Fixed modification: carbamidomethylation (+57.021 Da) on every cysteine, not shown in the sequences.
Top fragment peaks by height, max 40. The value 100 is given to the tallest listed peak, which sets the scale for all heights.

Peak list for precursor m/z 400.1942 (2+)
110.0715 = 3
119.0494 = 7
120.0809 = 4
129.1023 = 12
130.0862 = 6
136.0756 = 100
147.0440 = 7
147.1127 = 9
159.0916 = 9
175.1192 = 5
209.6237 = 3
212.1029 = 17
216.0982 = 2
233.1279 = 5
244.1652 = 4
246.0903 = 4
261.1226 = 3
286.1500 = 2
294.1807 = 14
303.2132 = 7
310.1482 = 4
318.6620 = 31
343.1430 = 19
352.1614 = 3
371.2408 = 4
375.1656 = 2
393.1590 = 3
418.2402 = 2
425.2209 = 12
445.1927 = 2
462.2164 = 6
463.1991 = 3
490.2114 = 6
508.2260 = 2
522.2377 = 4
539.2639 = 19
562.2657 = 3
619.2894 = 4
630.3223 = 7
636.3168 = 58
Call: YPNMFK
Conf.: 0.99
Mods: none
Precursor mass error: +0.5 ppm
Matched intensity: 81%
Bonds covered: 5 of 5
Taxon: Homo sapiens
Precursor neutral mass: 798.374 Da
Order taken from the database: none
Identified fragments: 147.1127 = y1, 294.1807 = y2, 425.2209 = y3, 539.2639 = y4, 636.3168 = y5, 318.6620 = y5²⁺, 261.1226 = b2, 375.1656 = b3, 129.1023 = y1-H2O, 130.0862 = y1-NH3, 522.2377 = y4-NH3, 619.2894 = y5-NH3, 310.1482 = y5-NH3²⁺, 233.1279 = a2, 212.1029 = internal PN, 246.0903 = internal NM, 343.1430 = internal PNM, 393.1590 = internal NMF, 490.2114 = internal PNMF, 120.0809 = F immonium, 136.0756 = Y immonium

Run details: Derived from Homo sapiens. Peptides were produced with trypsin as the protease. Fragmentation | HCD.